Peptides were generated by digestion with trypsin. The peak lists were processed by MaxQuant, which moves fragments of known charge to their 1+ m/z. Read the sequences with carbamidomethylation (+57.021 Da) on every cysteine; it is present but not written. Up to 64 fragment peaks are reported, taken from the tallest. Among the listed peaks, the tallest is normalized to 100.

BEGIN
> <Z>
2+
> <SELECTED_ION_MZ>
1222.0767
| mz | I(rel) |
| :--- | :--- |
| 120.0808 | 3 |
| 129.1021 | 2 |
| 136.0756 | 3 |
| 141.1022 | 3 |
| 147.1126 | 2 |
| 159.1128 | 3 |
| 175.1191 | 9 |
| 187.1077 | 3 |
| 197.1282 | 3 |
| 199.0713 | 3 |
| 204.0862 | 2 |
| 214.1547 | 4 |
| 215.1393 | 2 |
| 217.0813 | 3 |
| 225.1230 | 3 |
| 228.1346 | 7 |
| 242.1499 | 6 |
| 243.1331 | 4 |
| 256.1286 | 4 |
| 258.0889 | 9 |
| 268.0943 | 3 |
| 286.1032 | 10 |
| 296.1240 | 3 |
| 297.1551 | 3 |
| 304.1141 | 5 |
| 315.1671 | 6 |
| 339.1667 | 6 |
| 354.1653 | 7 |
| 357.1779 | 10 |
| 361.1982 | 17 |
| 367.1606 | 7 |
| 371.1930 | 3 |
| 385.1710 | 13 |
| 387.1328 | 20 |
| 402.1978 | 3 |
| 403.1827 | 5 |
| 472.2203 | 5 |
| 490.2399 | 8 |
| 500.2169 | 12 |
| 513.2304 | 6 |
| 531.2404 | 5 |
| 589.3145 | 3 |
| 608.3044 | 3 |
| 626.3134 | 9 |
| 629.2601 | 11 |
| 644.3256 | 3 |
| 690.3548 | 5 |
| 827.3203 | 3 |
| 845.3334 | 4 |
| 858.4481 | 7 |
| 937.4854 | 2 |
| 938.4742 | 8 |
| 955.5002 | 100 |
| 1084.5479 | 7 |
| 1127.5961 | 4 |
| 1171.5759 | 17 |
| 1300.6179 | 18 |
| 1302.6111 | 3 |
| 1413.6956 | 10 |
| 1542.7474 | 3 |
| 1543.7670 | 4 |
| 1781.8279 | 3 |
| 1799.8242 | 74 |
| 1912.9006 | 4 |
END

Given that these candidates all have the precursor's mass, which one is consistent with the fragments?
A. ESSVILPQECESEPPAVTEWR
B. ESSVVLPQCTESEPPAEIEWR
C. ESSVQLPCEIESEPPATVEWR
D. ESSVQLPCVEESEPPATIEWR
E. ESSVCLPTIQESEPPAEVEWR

Answer C: ESSVQLPCEIESEPPATVEWR. Matched fragment ions of the b and y series: 12 for A, 6 for B, 19 for C, 11 for D and 7 for E.

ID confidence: 99%
Fragment matches: 159.1128 int. SV-CO, 175.1191 y1, 187.1077 int. SV, 199.0713 b2-H2O, 214.1547 int. QL-CO, 215.1393 int. EI-CO, 217.0813 b2, 225.1230 int. EI-H2O, 228.1346 int. VQ, 242.1499 int. QL, 243.1331 int. EI, 258.0889 int. PC, 286.1032 b3-H2O, 297.1551 int. SVQ-H2O, 304.1141 b3, 315.1671 int. SVQ, 361.1982 y2, 385.1710 b4-H2O, 387.1328 int. PCE, 402.1978 int. SSVQ, 403.1827 b4, 490.2399 y3, 500.2169 int. LPCE, 513.2304 b5-H2O, 531.2404 b5, 589.3145 y4, 626.3134 b6-H2O, 629.2601 int. PCEIE, 644.3256 b6, 690.3548 y5, 858.4481 y7, 937.4854 y8-H2O, 938.4742 y8-NH3, 955.5002 y8, 1084.5479 y9, 1171.5759 y10, 1300.6179 y11, 1413.6956 y12, 1542.7474 y13, 1781.8279 y15-H2O, 1799.8242 y15, 1912.9006 y16